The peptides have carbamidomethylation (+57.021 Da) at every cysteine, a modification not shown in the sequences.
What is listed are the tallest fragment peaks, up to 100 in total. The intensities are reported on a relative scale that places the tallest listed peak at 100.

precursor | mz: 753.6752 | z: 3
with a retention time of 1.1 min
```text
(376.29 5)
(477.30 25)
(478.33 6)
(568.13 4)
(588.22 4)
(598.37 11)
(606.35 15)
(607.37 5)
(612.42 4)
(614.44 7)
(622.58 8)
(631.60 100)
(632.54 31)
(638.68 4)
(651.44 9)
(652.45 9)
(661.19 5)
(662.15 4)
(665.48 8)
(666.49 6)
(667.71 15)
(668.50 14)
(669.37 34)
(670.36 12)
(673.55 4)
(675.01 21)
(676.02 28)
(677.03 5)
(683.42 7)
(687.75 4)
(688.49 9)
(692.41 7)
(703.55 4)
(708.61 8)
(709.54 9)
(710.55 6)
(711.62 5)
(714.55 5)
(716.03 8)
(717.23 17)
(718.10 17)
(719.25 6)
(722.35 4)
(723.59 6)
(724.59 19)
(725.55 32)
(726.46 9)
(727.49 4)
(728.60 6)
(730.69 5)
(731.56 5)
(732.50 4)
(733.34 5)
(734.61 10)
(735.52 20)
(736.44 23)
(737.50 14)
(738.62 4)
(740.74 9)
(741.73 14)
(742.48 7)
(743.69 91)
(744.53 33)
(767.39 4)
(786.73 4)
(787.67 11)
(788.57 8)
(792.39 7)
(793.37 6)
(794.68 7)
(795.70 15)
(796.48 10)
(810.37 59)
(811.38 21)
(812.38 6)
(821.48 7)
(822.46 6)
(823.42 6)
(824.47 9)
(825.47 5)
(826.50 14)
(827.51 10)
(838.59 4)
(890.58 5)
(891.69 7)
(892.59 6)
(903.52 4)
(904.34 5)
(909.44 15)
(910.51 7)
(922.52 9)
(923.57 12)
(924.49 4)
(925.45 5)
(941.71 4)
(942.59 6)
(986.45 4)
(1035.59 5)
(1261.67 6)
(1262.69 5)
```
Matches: not identified
Precursor neutral mass: 2258.004 Da

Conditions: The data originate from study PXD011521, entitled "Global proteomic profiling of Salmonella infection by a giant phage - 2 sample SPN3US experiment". Proteolytic enzyme: trypsin. MS used: LTQ Orbitrap Velos. Fragments were measured at unit resolution, so match them within 0.5 m/z.